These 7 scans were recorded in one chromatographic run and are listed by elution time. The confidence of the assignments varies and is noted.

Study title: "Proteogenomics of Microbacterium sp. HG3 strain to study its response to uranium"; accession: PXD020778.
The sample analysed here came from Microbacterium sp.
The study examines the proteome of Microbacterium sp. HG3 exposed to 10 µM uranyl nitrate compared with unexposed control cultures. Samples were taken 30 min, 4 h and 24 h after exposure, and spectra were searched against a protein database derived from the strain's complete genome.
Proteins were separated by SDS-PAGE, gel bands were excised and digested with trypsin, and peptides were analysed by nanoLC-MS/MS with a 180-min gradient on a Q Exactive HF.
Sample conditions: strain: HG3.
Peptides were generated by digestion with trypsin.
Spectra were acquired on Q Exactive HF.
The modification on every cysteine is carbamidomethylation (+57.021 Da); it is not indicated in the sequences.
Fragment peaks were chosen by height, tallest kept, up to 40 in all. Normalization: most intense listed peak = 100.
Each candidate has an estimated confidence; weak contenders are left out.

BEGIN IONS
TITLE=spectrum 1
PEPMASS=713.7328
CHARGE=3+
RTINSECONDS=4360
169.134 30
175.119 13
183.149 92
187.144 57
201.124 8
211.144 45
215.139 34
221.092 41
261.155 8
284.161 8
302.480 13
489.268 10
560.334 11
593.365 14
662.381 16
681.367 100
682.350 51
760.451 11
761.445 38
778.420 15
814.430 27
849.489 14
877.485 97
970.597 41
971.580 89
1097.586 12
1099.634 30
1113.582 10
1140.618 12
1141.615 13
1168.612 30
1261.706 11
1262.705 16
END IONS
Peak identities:
mz,ion
183.149,internal PI-CO
201.124,internal VT
211.144,internal PI
221.092,internal YG
662.381,y6+
681.367,b6+
761.445,y7+
778.420,b7+
877.485,b8+
971.580,y9+
1097.586,b10+
1099.634,y11+
1140.618,a11+
1141.615,a11+ isotope
1168.612,b11+
1262.705,y12+
Candidates, best first:
#1 RPVVNDPVYGAPIVTSLVN[Deamidated]K | tentative

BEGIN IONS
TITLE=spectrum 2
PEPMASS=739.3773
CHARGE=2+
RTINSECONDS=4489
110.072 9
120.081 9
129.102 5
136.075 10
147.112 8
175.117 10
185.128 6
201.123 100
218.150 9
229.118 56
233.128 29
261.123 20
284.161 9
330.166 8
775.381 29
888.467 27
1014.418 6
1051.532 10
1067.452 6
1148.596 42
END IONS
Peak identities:
mz,ion
129.102,y1-H2O+
136.075,immonium Y
147.112,y1+
201.123,a2+
218.150,y2+
229.118,b2+
233.128,internal PY-CO
261.123,internal PY
330.166,b3+
775.381,y7+
888.467,y8+
1051.532,y9+
Candidates, best first:
#1 DLTPYLGQ[Deamidated]EIEAK | good
Molecular formula: C66H104N14O24 | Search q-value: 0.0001 | Order not fixed by the main ion series: D1-L2, G7-E11

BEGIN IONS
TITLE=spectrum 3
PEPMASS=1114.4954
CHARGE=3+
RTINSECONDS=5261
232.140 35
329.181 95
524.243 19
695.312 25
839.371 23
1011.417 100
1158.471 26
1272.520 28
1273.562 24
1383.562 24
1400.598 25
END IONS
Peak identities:
mz,ion
232.140,y2+
329.181,b3+
524.243,y4+
695.312,y6+
839.371,y8+
1011.417,y10+
1158.471,y11+
1272.520,y12+
1383.562,y13-NH3+
1400.598,y13+
Candidates, best first:
#1 TVQIFGDGSGNYTDGDVTIQNFGDGSGNYEGR isolated at M+1 | good
Molecular formula: C141H206N40O55 | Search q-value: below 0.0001 | Order not fixed by the main ion series: T1-Q3, I4-I19, G23-D24, G25-S26, G27-N28, Y29-E30, G31-R32

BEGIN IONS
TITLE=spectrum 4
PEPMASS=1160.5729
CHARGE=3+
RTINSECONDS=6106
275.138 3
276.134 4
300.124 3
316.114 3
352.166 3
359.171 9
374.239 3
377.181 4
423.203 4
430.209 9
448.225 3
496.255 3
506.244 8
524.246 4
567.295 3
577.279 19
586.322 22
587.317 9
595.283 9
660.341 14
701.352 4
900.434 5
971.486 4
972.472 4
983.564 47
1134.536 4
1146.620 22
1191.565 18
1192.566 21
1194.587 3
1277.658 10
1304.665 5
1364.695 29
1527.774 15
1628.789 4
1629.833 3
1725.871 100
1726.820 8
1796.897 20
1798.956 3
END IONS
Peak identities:
mz,ion
276.134,internal GAF
377.181,b8++
660.341,y6+
900.434,b9+
971.486,b10+
1725.871,b17+
Candidates, best first:
#1 RPGDQAGAFAIVDRAAEVLDWHAERSVDDGVR isolated at M+1 | speculative

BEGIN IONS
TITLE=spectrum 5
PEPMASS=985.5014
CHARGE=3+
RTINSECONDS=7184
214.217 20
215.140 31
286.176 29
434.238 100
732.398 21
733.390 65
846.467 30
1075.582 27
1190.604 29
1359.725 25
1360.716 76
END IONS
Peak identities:
mz,ion
215.140,b2+
286.176,b3+
434.238,y4+
733.390,y7+
846.467,y8+
1075.582,y10+
1190.604,y11+
1360.716,y13+
Candidates, best first:
#1 TLAATMTDAATYGAALAGIDTQIQ[Deamidated]AVSTAR | good
Molecular formula: C125H208N34O46S | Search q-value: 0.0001 | Order not fixed by the main ion series: T1-L2, A4-A17, G18-I19, T21-Q22, Q24-V26, S27-R30

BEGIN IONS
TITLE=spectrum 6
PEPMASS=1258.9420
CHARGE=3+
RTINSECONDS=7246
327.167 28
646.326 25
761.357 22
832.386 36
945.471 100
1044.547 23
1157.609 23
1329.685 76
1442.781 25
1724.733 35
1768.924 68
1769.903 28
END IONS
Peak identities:
mz,ion
327.167,internal PTQ
646.326,y6+
761.357,y7+
832.386,y8+
945.471,y9+
1044.547,y10+
1157.609,y11+
1329.685,y13+
1442.781,y14+
1724.733,b14+
1768.924,y17+
Candidates, best first:
#1 EHDPDILCLQECDVPALPTQIGDLVLADATQGNR isolated at M+1 | good
Molecular formula: C159H257N45O57S2 | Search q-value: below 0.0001 | Order not fixed by the main ion series: E1-V14, P15-L17, P18-Q20, G22-D23, A29-R34

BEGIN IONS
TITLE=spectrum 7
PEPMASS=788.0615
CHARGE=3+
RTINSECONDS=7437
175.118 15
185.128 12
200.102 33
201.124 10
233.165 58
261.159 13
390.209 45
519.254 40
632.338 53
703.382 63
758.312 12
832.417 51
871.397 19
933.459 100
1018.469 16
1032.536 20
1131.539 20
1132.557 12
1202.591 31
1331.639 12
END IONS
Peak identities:
mz,ion
175.118,y1+
185.128,internal LA
200.102,internal AQ
201.124,internal VT
233.165,a2+
261.159,b2+
390.209,y3+
519.254,y4+
632.338,y5+
703.382,y6+
832.417,y7+
933.459,y8+
1018.469,b8+
1032.536,y9+
1131.539,b9+
1202.591,b10+
Candidates, best first:
#1 FIDSW[Trp->Kynurenin]HDLLAQVTEALESQR | fair